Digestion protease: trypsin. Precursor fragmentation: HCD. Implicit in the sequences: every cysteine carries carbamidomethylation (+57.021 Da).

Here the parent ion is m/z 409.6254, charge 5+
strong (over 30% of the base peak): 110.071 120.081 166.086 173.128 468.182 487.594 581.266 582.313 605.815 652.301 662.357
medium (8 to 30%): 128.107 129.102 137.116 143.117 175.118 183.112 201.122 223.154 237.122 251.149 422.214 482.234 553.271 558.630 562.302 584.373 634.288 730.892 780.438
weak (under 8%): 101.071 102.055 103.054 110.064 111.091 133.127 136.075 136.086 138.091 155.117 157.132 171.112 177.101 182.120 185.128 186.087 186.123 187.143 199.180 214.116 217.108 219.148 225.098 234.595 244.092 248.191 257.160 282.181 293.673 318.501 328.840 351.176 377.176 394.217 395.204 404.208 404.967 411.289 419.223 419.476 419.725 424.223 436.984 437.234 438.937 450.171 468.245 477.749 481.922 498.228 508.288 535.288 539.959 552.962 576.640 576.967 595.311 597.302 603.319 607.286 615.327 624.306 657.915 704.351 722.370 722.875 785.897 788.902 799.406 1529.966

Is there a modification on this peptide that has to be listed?
None to report.

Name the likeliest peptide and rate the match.
VTVAGGVHISGLHTESAPRR
Estimated confidence: 99%

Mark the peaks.
102.06: imm(E)
110.07: imm(H)
143.12: int. VA-CO
171.11: int. VA
173.13: a2
175.12: y1
183.11: b2-H2O
186.09: int. AGG
201.12: b2
214.12: int. GGV
223.15: int. HI-CO
251.15: int. HI
282.18: b3-H2O
293.67: y5++
318.50: y8+++
351.18: int. GGVH
395.20: int. HISG
404.21: y11+++
468.25: y8-H2O++
487.59: y13+++
558.63: y16+++
562.30: y10++
582.31: y17+++
597.30: y11-NH3++
605.82: y11++
615.33: y18+++
662.36: y12++
722.37: y13-NH3++
722.88: y13-NH3++ iso1
730.89: y13++
799.41: y7-NH3

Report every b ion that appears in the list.
b2.

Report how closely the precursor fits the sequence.
The calculated m/z is 409.6268, so the error is -3.3 ppm.

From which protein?
Fatty acid synthase (FASN, P49327), residues 1086 to 1105.